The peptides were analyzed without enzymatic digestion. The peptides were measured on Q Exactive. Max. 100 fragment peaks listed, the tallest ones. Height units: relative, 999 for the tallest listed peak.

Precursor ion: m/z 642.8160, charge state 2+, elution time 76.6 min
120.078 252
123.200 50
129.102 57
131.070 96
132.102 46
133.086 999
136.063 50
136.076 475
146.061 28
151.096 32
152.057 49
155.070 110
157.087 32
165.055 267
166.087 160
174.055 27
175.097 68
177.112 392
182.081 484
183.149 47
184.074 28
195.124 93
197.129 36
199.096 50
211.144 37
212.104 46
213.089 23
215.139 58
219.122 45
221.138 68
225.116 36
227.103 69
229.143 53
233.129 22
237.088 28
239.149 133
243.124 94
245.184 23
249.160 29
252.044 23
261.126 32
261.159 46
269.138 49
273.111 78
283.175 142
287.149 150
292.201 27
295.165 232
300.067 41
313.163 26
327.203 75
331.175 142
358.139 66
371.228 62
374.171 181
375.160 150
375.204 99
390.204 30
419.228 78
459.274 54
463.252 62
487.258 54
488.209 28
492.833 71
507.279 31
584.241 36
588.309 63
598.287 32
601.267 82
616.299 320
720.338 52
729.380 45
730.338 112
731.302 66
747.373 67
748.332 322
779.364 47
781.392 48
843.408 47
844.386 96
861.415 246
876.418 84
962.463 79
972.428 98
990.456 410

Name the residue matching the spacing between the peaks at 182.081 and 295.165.
Gap of 113.084 observed, consistent with residue mass 113.084 for leucine or isoleucine (L/I).

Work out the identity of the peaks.
136.08: imm(Y) | 182.08: y_1 | 212.10: b_2 | 295.17: y_2 | 358.14: b_3-NH3 | 374.17: int PEF | 390.20: int EFL | 487.26: int PEFL | 584.24: b_5-NH3 | 601.27: b_5 | 616.30: int PEFLE | 720.34: a_6 | 729.38: int PEFLEL | 731.30: b_6-NH3 | 747.37: int PYPEFL | 748.33: b_6 | 843.41: b_7-H2O | 844.39: b_7-NH3 | 861.42: b_7 | 962.46: a_8 | 990.46: b_8

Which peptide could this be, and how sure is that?
NPYPEFLELY (99%)

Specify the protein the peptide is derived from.
Mesoderm-specific transcript homolog protein (MEST, Q5EB52), residues 287 to 296.

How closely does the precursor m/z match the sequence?
m/z calculated: 642.8110. Resulting error: +7.8 ppm.